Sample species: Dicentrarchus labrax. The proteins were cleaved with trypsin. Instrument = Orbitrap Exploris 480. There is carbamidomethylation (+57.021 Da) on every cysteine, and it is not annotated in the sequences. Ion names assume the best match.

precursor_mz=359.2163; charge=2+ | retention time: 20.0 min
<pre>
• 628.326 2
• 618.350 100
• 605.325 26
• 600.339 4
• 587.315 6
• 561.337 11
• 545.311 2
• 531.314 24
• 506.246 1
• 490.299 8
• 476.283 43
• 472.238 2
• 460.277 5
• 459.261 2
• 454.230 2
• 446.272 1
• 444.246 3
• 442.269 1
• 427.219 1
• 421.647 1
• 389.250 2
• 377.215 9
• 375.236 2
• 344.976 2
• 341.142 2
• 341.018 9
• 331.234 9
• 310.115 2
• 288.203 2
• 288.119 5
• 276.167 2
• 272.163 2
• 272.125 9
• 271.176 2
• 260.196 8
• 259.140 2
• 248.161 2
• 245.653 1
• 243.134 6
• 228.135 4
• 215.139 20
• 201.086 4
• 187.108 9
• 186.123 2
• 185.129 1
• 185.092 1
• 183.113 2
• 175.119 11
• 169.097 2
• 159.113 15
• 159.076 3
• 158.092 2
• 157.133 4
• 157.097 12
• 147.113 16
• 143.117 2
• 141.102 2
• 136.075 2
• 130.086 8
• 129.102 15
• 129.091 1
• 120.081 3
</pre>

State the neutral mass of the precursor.
Taking the proton mass 1.00728 off the m/z and then multiplying by 2 gives 716.418 Da.

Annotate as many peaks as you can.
{"a2": 129.10, "b2": 157.10, "y1-NH3": 158.09, "y1": 175.12, "b3": 228.14, "y4²⁺": 245.65, "y2-NH3": 259.14, "y5-H2O²⁺": 272.16, "y2": 276.17, "y3": 377.22, "b5": 442.27, "y4": 490.30, "y5": 561.34}

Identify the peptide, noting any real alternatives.
VGALTTR, 99%

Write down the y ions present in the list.
y1, y2, y3, y4 and y5.